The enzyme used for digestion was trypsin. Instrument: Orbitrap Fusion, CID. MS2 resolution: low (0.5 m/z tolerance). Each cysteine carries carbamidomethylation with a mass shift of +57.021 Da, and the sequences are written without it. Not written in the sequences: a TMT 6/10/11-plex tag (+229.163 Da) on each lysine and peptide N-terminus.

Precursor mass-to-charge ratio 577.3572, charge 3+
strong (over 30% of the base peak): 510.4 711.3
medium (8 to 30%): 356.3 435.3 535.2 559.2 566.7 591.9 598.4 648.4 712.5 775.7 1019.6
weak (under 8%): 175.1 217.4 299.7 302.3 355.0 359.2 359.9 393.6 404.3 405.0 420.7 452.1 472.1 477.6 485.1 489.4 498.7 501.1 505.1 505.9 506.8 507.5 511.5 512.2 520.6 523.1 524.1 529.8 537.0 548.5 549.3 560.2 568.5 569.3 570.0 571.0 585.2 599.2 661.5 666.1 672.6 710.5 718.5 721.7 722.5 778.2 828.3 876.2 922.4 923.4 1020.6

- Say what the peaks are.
  y3	435.3
y4	548.5
y5	661.5
y6	718.5
y7	775.7
y9	1019.6
y9 2+	510.4
y10 2+	566.7
b4	598.4
b5	711.3
b5 2+	356.3
b8 2+	506.8
b9 2+	535.2
b10 2+	591.9
b11 2+	648.4
b4 iso1	599.2
b5 iso1	712.5
y9 iso1	1020.6

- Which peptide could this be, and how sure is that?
  SPALLPFGGLLFLR (prob. 0.99)

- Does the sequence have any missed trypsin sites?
  Count: 0.

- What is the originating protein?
  Uncharacterized protein (PAPYR_4101, A0ABQ8UKH2), residues 935 to 948.

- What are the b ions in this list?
  b4, b5, b8, b9, b10 and b11.

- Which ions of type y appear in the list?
  y3, y4, y5, y6, y7, y9 and y10.